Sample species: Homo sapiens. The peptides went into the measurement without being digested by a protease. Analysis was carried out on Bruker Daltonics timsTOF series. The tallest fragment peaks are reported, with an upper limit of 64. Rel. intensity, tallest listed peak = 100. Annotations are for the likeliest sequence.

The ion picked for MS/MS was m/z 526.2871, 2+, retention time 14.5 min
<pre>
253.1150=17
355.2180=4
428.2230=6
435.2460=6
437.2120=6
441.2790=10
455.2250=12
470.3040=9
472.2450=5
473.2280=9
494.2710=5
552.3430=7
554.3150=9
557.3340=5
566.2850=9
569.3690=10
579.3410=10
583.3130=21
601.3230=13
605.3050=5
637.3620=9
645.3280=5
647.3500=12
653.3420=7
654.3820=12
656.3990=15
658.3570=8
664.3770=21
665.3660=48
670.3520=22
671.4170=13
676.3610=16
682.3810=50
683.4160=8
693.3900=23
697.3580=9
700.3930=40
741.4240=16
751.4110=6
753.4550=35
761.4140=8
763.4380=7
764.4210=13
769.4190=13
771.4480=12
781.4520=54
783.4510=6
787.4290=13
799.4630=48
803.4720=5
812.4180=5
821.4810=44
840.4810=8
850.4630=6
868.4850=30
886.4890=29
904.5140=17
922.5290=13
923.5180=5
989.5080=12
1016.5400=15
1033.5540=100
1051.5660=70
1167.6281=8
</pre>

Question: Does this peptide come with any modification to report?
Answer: Negative.

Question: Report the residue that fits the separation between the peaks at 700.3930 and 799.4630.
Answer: They sit 99.0700 apart, and that matches valine (V) (residue mass 99.0684).

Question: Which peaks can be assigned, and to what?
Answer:
  253.1150 y2
  441.2790 NKVV internal
  455.2250 b4-H2O
  470.3040 KNKV internal
  473.2280 b4
  579.3410 y5
  583.3130 b5-H2O
  601.3230 b5
  676.3610 y6-NH3
  682.3810 b6-H2O
  693.3900 y6
  700.3930 b6
  781.4520 b7-H2O
  799.4630 b7
  803.4720 y7-H2O
  821.4810 y7
  868.4850 b8-H2O
  886.4890 b8
  904.5140 y8-H2O
  922.5290 y8
  923.5180 y8 13C
  1051.5660 prec

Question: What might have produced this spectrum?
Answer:
* ETKNKVVSF | 0.99